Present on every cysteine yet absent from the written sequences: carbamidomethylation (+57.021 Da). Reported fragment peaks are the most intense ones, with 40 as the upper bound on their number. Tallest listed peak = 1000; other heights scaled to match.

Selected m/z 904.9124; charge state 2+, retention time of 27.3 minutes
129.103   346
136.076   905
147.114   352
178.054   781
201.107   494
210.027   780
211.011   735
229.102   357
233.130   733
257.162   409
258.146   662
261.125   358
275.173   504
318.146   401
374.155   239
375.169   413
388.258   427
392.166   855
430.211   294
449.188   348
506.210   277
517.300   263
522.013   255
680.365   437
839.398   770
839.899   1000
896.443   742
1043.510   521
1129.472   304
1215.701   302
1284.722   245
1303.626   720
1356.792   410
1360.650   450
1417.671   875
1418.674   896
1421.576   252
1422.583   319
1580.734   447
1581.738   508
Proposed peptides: {"MPYGGPYFSEYEIQK": 0.99}
Chemical formula: C85H117N17O25S
Calculated monoisotopic mass: 1807.8127 Da
Mass error: -1.4 ppm
Cleavages seen: 12 of 14
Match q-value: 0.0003
From protein: Putative (Diheme) protein (KsCSTR_35950, Q1Q6M1)
Location: 272-286
Taxon: Kuenenia stuttgartiensis
Measured neutral mass: 1807.810 Da
Labelled peaks:
m/z 147.114: y1
m/z 275.173: y2
m/z 388.258: y3
m/z 517.300: y4
m/z 680.365: y5
m/z 896.443: y7
m/z 1043.510: y8
m/z 1303.626: y10
m/z 1360.650: y11
m/z 1417.671: y12
m/z 1580.734: y13
m/z 839.398: y14(2+)
m/z 229.102: b2
m/z 392.166: b3
m/z 449.188: b4
m/z 506.210: b5
m/z 1129.472: b10
m/z 1421.576: b12
m/z 129.103: y1-18
m/z 257.162: y2-18
m/z 258.146: y2-17
m/z 374.155: b3-18
m/z 201.107: a2
m/z 233.130: internal-PY-28
m/z 261.125: internal-PY
m/z 318.146: internal-PYG
m/z 375.169: internal-PYGG
m/z 136.076: Imm-Y
m/z 839.899: y14(2+) M+1
m/z 1418.674: y12 M+1
m/z 1422.583: b12 M+1
m/z 1581.738: y13 M+1

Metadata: This one is from Candidatus Kuenenia stuttgartensis. The sample: run type: fraction series; strain: CSTR1; material: cell extract; extract: size exclusion fraction F3 (0.5 mL); fraction: F3. Proteins were proteolysed with trypsin. Setup: Orbitrap Fusion, HCD.